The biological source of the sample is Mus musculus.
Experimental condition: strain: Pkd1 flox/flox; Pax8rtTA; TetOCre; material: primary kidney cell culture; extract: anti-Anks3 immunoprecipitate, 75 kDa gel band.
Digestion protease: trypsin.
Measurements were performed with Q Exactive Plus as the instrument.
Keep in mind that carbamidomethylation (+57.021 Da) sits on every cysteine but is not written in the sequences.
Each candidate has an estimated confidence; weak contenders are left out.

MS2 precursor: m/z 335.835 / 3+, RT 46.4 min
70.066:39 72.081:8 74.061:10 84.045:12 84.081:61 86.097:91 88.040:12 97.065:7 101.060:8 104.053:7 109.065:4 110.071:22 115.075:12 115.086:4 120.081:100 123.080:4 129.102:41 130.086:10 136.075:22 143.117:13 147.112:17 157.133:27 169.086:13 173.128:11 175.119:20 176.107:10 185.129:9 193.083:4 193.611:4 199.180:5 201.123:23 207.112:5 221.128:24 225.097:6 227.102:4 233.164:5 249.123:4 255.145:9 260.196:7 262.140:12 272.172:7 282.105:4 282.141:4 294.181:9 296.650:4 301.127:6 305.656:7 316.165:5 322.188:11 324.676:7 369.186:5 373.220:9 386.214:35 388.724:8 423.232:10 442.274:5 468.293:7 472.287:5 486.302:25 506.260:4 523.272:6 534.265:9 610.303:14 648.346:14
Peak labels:
mz,ion
175.119,y1
386.214,y3
193.611,y3^2
523.272,y4
262.140,y4^2
610.303,y5
305.656,y5^2
249.123,b2
369.186,y3-17
296.650,y5-18^2
221.128,a2
70.066,imm(P)
74.061,imm(T)
110.071,imm(H)
120.081,imm(F)
Suggested sequence: FTFSHPNR (prob. 75%)
Measured neutral mass: 1004.483 Da